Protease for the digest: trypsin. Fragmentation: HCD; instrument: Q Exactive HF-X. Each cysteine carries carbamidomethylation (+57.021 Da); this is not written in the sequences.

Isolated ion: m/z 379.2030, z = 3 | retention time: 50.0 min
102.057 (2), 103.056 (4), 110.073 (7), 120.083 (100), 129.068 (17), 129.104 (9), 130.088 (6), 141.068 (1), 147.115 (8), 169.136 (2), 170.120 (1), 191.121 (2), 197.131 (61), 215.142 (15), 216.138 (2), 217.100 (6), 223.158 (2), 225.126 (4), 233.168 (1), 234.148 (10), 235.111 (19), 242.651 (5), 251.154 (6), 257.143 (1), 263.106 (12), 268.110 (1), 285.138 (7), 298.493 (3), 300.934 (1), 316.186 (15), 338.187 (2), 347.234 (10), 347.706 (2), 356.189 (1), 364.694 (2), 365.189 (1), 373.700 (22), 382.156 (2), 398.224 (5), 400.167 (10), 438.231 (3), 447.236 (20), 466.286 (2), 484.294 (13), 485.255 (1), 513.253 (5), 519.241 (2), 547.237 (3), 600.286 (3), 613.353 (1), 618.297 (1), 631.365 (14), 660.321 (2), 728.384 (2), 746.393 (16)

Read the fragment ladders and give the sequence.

Precursor m/z 379.2030, charge 3+, neutral mass 1134.587 Da.

Series: y; read from: C-terminus; start: water plus a proton (19.018):
y1 147.115: +128.097 = K
y2 234.148: +87.033 = S
y3 347.234: +113.086 = L/I
y4 484.294: +137.060 = H
y5 631.365: +147.071 = F
y6 746.393: +115.028 = D
Spacing between the final y ion and MH+: 389.20 = a gap of unknown composition

Partial sequence: (389.20 Da)DFHLSK. L = Leu or Ile.

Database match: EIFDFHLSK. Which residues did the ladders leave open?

Gap 389.20 -> EIF (389.195)
Calculated mass 1134.571 Da; observed 1134.587 Da.

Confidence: 0.99
What each peak is:
102.057 a1
110.073 imm H
120.083 imm F
129.104 y1-H2O
130.088 y1-NH3
147.115 y1
215.142 a2
216.138 y2-H2O
223.158 internal-HL-CO
225.126 b2-H2O
234.148 y2
235.111 internal-FD-CO
242.651 y4^2
251.154 internal-HL
257.143 internal-FH-CO
263.106 internal-FD
285.138 internal-FH
298.493 y7^3
316.186 y5^2
338.187 internal-HLS
347.234 y3
364.694 y6-H2O^2
365.189 y6-NH3^2
373.700 y6^2
398.224 internal-FHL
400.167 internal-DFH
438.231 y7-H2O^2
447.236 y7^2
466.286 y4-H2O
484.294 y4
485.255 internal-FHLS
513.253 internal-DFHL
547.237 internal-FDFH
613.353 y5-H2O
631.365 y5
728.384 y6-H2O
746.393 y6